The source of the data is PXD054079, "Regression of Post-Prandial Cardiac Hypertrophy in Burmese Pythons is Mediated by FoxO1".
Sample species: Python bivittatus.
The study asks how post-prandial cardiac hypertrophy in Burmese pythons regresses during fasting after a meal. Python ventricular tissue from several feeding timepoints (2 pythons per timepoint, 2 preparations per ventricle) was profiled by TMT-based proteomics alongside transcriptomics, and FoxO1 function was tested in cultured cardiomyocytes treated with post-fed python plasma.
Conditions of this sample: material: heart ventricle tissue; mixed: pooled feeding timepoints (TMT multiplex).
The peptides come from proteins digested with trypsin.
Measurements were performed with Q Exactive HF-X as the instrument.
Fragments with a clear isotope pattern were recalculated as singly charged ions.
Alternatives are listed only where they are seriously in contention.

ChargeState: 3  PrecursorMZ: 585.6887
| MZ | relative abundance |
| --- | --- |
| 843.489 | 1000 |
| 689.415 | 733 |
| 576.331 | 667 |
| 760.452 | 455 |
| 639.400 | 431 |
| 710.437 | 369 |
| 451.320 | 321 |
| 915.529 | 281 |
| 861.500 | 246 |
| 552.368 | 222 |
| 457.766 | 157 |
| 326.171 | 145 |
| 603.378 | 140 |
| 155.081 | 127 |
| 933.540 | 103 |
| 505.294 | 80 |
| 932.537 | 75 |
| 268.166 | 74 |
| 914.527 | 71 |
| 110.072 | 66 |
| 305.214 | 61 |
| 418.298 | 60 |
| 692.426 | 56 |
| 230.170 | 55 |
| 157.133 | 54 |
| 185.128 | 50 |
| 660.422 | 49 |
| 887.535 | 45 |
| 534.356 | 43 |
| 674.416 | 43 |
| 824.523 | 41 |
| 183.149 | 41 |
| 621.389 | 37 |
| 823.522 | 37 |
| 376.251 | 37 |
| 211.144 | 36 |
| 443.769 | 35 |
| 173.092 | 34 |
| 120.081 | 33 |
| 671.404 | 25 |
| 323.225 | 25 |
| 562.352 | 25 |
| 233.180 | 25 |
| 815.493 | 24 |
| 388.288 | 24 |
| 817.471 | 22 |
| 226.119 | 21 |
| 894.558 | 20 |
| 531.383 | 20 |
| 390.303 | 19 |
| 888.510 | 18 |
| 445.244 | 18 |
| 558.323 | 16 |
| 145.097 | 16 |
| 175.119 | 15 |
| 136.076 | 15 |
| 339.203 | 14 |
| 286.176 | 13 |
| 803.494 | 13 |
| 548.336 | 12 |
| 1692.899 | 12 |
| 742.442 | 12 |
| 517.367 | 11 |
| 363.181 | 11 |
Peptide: (tmtpro)-AEALATAIASTK(tmtpro) (99%)
PTMs: a TMTpro tag on the N-terminus and a TMTpro tag on K12
Monoisotopic mass: 1754.0435 Da
Precursor mass error: +0.4 ppm
Share of listed intensity explained: 77%
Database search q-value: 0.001
Peaks accounted for: AT-CO internal at 145.097, AT-H2O internal at 155.081, AL-CO internal at 157.133, AT internal at 173.092, AL internal at 185.128, LAT-H2O internal at 268.166, LAT internal at 286.176, intact tag at 305.214, b1 at 376.251, y1 at 451.320, b2 at 505.294, y2-H2O at 534.356, a3 at 548.336, y2 at 552.368, b3-H2O at 558.323, b3 at 576.331, y3-H2O at 621.389, y3 at 639.400, b4-H2O at 671.404, b4 at 689.415, y4-H2O at 692.426, y4 at 710.437, b5-H2O at 742.442, b5 at 760.452, y5 at 823.522, b6-H2O at 843.489, b6 at 861.500, y6 at 894.558, b7-H2O at 914.527, b7 at 932.537